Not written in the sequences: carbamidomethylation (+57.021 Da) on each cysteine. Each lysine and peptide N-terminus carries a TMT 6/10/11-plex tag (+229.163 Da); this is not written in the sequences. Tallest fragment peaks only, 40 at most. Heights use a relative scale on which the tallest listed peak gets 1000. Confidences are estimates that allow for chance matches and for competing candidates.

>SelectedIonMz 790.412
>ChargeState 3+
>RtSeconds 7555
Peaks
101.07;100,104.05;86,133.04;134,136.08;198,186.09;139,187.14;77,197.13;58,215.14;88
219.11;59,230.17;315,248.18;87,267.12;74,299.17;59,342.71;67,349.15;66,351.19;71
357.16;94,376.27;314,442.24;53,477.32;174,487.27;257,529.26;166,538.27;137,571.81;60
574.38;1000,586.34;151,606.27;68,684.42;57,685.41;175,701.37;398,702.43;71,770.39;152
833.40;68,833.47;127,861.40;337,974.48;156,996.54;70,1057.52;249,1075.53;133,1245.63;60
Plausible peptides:
#1 AADVDCLTLGQYMQPTK, probability 0.99
Modified residues: only the fixed ones | Monoisotopic mass: 2368.2172 Da | Matched intensity: 85% | Backbone bonds with an ion: 13 of 16 | Protein match: Lipoyl synthase, mitochondrial (Lias, Q99M04) | Position in protein: 297-313 | Taxon: Mus musculus
Fragment ions: immonium Q (101.07) | immonium M (104.05) | immonium C(cam) (133.04) | immonium Y (136.08) | internal GQ (186.09) | internal LT-CO (187.14) | internal LT-H2O (197.13) | internal LT (215.14) | intact tag (230.17) | internal LGQ (299.17) | y4-H2O^2 (342.71) | internal GQY (349.15) | internal MQP (357.16) | y1 (376.27) | y2 (477.32) | b3 (487.27) | y3 (574.38) | b4 (586.34) | y4-H2O (684.42) | y4-NH3 (685.41) | b5 (701.37) | y4 (702.43) | a6 (833.40) | y5 (833.47) | b6 (861.40) | b7 (974.48) | y6 (996.54) | b8-H2O (1057.52) | b8 (1075.53) | b10 (1245.63)

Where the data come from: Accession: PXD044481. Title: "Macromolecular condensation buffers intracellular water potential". Sample from Mus musculus. Experimental condition: material: primary lung fibroblasts; tmt channels: control, hypoosmotic, hyperosmotic, low temperature, high temperature (duplicates) mixed in one run. Protease: trypsin. Which instrument and fragmentation? Q Exactive and HCD.